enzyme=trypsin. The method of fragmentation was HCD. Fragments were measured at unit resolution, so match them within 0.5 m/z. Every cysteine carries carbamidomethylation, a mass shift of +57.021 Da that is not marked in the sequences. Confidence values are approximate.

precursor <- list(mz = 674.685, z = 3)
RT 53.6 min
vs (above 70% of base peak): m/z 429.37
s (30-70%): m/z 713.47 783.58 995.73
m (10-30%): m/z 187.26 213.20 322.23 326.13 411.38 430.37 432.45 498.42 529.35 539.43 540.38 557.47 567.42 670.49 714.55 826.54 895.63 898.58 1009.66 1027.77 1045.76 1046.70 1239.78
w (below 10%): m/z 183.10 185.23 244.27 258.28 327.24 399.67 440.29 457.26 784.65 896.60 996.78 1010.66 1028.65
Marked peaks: {"y4": 429.37, "b6": 713.47, "y9": 995.73, "y7": 783.58, "y5-NH3": 540.38, "b7": 826.54, "y6": 670.49, "b3": 322.23, "y5": 557.47, "y8": 898.58, "b6 13C": 714.55, "y9^2": 498.42, "y4 13C": 430.37, "b8-H2O": 895.63, "b11": 1239.78, "y4-H2O": 411.38, "y5-H2O": 539.43, "y7 13C": 784.65, "y9 13C": 996.78, "b2": 185.23, "y2-NH3": 258.28}
Leading candidate: IAHYNNISNPDLIQPGQK (0.99)
PTMs: none
Elemental formula: C89H140N26O28
Intensity explained: 68%
Cleavages seen: 10 of 17
Source protein: Uncharacterized protein DR_0888 (DR_0888, Q9RVY3)
Species: Deinococcus radiodurans
Measured neutral mass: 2021.033 Da
Order not shown by the fragments: I1-A2, Y4-N6, S8-N9, P15-K18